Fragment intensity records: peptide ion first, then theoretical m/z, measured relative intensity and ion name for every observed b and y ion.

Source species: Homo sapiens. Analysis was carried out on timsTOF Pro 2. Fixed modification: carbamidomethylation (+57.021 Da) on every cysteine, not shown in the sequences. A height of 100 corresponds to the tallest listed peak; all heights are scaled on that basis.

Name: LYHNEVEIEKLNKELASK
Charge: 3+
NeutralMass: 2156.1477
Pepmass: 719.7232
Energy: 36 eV
mz_array: [277.155,305.182,414.214,418.266,515.816,528.257,547.309,636.880,675.404,741.883,750.935,756.367,789.446,815.457,872.478,885.410,902.531,926.994,941.007,962.512,998.494,1006.028,1022.539,1030.625,1127.537,1368.716,1629.906]
intensity_array: [31.9,57.3,34.6,53.5,44.9,29.7,35.7,53.0,55.7,31.9,45.9,36.8,34.6,37.8,76.2,31.3,34.1,22.7,35.7,40.6,20.5,100.0,38.9,27.0,36.8,17.3,34.1]
label: ["b2","y3","b3","y4","y9^2+","b4","y5","y11^2+","y6","b12^2+","y13^2+","b6","y7","y14^2+","y15^2+","b7","y8","b15^2+","y16^2+","b16^2+","b8","b17^2+","y17^2+","y9","b9","b11","y14"]

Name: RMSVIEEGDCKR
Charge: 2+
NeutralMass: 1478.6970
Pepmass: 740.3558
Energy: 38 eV
mz_array: [303.214,463.245,474.249,716.376,1017.467,1305.593]
intensity_array: [37.1,100.0,47.4,34.5,44.8,7.8]
label: ["y2","y3","b4","b6","b9","b11"]

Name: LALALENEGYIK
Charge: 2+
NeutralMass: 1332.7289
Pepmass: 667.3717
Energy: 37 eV
mz_array: [260.197,369.250,480.282,723.367,852.410,965.494,1036.531,1149.615,1220.652]
intensity_array: [85.3,51.4,100.0,53.2,84.4,71.6,97.3,41.3,33.9]
label: ["y2","b4","y4","y6","y7","y8","y9","y10","y11"]

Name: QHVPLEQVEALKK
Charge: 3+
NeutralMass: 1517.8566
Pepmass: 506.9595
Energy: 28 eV
mz_array: [275.208,344.224,352.690,365.193,416.719,459.329,575.330,577.843,588.372,627.377,687.440,704.373,815.499,832.431,944.541,1057.625,1154.678,1244.663]
intensity_array: [43.7,54.9,89.5,100.0,69.7,46.5,8.5,59.1,68.3,95.8,38.7,26.0,43.7,43.7,28.2,34.5,30.3,16.2]
label: ["y2","y6^2+","b6^2+","b3","b7^2+","y4","b5","y10^2+","y5","y11^2+","y6","b6","y7","b7","y8","y9","y10","b11"]

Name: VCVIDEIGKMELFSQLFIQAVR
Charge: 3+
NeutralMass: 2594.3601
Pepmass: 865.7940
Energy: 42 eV
mz_array: [359.175,473.283,586.367,733.436,811.402,846.520]
intensity_array: [87.5,10.2,56.8,50.0,85.2,100.0]
label: ["b3","y4","y5","y6","b14^2+","y7"]

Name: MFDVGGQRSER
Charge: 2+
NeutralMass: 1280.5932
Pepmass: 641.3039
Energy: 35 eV
mz_array: [391.194,394.143,607.254,735.313,789.396,1003.492,1107.489]
intensity_array: [87.0,75.0,67.4,100.0,30.4,29.3,28.3]
label: ["y3","b3","b6","b7","y7","y9","b10"]

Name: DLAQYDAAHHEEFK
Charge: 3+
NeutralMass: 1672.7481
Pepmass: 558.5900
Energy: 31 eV
mz_array: [229.118,294.181,300.155,423.224,542.246,552.266,623.778,687.807,689.325,706.304,723.326,826.384,1083.485,1246.549]
intensity_array: [44.8,21.9,37.3,22.4,52.2,41.8,34.8,26.4,29.9,48.8,100.0,35.3,14.4,33.8]
label: ["b2","y2","b3","y3","y9^2+","y4","y10^2+","y11^2+","y5","b6","y12^2+","y6","y9","y10"]